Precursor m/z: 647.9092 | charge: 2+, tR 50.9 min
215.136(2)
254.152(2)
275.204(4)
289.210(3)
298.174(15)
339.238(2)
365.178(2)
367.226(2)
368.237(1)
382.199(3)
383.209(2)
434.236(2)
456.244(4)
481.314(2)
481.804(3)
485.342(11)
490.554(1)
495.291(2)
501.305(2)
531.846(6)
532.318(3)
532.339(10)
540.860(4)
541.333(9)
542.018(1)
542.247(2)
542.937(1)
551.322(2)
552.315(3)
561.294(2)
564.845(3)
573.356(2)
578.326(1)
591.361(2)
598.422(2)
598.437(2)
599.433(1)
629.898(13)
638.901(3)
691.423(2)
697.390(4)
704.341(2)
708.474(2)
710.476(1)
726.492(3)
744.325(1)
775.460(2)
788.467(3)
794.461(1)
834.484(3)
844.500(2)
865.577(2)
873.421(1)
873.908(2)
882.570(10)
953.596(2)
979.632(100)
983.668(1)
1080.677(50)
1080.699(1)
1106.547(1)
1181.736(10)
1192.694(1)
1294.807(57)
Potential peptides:
  ITTPGVQLPIKK | 0.99
Chemical formula: C60H107N15O16 | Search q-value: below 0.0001 | Measured neutral mass: 1293.804 Da | Order not fixed by the main ion series: G5-V6, P9-I10
Fragment assignments: y2 (275.204); y4 (485.342); y5 (598.422); y6 (726.492); y8 (882.570); y9 (979.632); y10 (1080.677); y11 (1181.736); y11(2+) (591.361); b2 (215.136); b7 (697.390); y9-NH3(2+) (481.804); y10-H2O(2+) (531.846); y10-NH3(2+) (532.339); b3-H2O (298.174); b6-H2O (551.322); p-H2O(2+) (638.901); p (1294.807); internal-PIK (339.238); internal-PGVQL (495.291)

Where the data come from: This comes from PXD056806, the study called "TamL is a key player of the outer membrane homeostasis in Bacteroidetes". Species of origin: Flavobacterium johnsoniae. Conditions of this sample: medium: CYE medium. Proteolytic enzyme: trypsin. Instrument = timsTOF Pro.